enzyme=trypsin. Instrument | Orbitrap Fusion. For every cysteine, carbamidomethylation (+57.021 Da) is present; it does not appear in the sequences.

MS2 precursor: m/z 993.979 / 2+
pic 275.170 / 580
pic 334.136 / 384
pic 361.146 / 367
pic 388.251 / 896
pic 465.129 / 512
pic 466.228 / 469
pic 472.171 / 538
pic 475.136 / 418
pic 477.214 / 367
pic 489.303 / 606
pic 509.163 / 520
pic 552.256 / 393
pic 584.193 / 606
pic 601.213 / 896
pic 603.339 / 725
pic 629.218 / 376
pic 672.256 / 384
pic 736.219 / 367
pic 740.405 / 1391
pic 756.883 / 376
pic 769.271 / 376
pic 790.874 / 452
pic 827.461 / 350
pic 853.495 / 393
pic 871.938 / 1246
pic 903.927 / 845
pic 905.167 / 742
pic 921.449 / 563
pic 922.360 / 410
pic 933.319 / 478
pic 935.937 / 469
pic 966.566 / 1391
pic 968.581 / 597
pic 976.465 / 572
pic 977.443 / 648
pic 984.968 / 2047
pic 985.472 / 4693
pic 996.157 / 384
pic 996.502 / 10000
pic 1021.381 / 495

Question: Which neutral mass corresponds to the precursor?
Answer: 1985.943 Da = 2 × (m/z − 1.00728).

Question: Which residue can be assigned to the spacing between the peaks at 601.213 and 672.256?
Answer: The two peaks differ by 71.043; this matches alanine (A), residue mass 71.037.

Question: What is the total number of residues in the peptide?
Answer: The peptide is 17 residues long.

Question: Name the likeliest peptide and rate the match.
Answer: EDNNQADYAIIHNTLQK
Estimated confidence: 99%

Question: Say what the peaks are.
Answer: 275.170 (y2), 388.251 (y3), 489.303 (y4), 584.193 (b5-NH3), 601.213 (b5), 603.339 (y5), 672.256 (b6), 740.405 (y6), 769.271 (b7-H2O), 853.495 (y7), 871.938 (y15++), 933.319 (b8-NH3), 966.566 (y8), 984.968 (precursor-H2O++), 985.472 (precursor-NH3++), 1021.381 (b9)